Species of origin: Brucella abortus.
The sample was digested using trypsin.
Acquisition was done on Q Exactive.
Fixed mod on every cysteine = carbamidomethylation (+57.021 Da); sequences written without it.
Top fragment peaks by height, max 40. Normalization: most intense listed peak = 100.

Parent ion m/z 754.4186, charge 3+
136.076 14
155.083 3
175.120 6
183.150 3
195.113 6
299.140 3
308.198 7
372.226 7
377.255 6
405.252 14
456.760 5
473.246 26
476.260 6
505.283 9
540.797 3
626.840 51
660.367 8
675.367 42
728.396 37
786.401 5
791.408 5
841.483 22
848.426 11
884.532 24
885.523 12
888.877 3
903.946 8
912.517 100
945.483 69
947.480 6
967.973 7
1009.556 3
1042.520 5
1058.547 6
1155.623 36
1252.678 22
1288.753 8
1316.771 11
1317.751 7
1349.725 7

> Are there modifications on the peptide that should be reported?
None.

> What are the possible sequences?
RLEITDIAPPPLPGMGEVTVR - 99%

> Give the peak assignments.
175.120 = y1 | 660.367 = y6 | 791.408 = y7 | 848.426 = y8 | 945.483 = y9 | 473.246 = y9^2 | 1155.623 = y11 | 1252.678 = y12 | 626.840 = y12^2 | 1349.725 = y13 | 675.367 = y13^2 | 728.396 = b6 | 841.483 = b7 | 912.517 = b8 | 456.760 = b8^2 | 1009.556 = b9 | 505.283 = b9^2 | 1316.771 = b12 | 155.083 = int(PG) | 195.113 = int(PP) | 308.198 = int(PPL) | 405.252 = int(PPPL)

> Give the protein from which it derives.
Alcohol dehydrogenase, zinc-containing (BruAb1_0864, Q57DQ4), residues 11 to 31.

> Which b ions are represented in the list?
b6, b7, b8, b9 and b12.

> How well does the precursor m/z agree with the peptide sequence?
Computed m/z 754.4156, giving +4.0 ppm error.

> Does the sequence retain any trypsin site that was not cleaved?
Count: 1. Location: after R1.